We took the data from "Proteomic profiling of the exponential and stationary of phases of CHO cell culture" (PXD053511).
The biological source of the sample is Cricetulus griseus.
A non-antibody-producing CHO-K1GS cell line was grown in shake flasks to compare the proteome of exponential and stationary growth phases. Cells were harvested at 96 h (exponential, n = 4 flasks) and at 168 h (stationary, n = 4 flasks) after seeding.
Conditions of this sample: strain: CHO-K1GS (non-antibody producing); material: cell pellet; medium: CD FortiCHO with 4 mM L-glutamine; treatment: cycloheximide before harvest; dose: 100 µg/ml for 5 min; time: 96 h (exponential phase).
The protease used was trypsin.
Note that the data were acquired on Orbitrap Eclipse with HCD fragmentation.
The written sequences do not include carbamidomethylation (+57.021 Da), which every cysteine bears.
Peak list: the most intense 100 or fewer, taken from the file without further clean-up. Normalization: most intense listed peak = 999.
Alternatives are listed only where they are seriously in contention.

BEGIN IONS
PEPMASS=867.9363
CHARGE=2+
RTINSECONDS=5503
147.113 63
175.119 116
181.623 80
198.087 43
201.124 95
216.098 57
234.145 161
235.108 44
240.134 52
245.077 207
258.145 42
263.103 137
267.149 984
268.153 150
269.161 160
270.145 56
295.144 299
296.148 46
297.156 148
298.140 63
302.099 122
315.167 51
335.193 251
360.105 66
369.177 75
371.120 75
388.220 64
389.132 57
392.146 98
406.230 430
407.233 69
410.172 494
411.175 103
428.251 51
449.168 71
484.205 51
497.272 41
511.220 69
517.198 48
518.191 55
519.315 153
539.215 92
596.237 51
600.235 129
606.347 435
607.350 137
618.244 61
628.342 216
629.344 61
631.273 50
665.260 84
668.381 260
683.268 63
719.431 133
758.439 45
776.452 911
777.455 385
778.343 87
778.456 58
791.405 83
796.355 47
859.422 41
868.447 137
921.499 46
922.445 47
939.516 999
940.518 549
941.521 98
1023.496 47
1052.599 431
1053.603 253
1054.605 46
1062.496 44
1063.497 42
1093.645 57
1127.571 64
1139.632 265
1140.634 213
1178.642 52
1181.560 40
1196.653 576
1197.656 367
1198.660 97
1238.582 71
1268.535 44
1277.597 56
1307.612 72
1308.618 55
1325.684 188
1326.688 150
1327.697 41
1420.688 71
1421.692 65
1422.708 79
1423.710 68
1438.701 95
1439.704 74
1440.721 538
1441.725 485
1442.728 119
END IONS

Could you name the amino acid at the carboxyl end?
Lysine, symbol K.

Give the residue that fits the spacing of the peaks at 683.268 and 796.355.
The observed gap, 113.087, agrees with the residue mass of leucine or isoleucine (L/I), 113.084.

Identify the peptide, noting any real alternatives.
FFDEGSLYGLSIATSK (almost certain, 99%)

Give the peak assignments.
y1 (147.113) | internal SL (201.124) | y2 (234.145) | internal FD-CO (235.108) | internal GSL-H2O (240.134) | internal DE (245.077) | internal GSL (258.145) | internal FD (263.103) | a2 (267.149) | a2 isotope (268.153) | b2 (295.144) | b2 isotope (296.148) | internal DEG (302.099) | y3 (335.193) | y4-H2O (388.220) | internal DEGS (389.132) | internal FDE (392.146) | y4 (406.230) | y4 isotope (407.233) | b3 (410.172) | b3 isotope (411.175) | internal FDEG (449.168) | a4 (511.220) | y5 (519.315) | b4 (539.215) | b5 (596.237) | y6 (606.347) | y6 isotope (607.350) | b6-H2O (665.260) | b6 (683.268) | y7 (719.431) | y8-H2O (758.439) | y8 (776.452) | y8 isotope (777.455) | b7-H2O (778.343) | y8 2nd isotope (778.456) | b7 (796.355) | y9-H2O (921.499) | y9 (939.516) | y9 isotope (940.518) | y9 2nd isotope (941.521) | y10 (1052.599) | y10 isotope (1053.603) | y10 2nd isotope (1054.605) | y11 (1139.632) | y11 isotope (1140.634) | y12-H2O (1178.642) | y12 (1196.653) | y12 isotope (1197.656) | y12 2nd isotope (1198.660) | y14-H2O (1422.708) | y14-H2O isotope (1423.710) | y14 (1440.721) | y14 isotope (1441.725) | y14 2nd isotope (1442.728)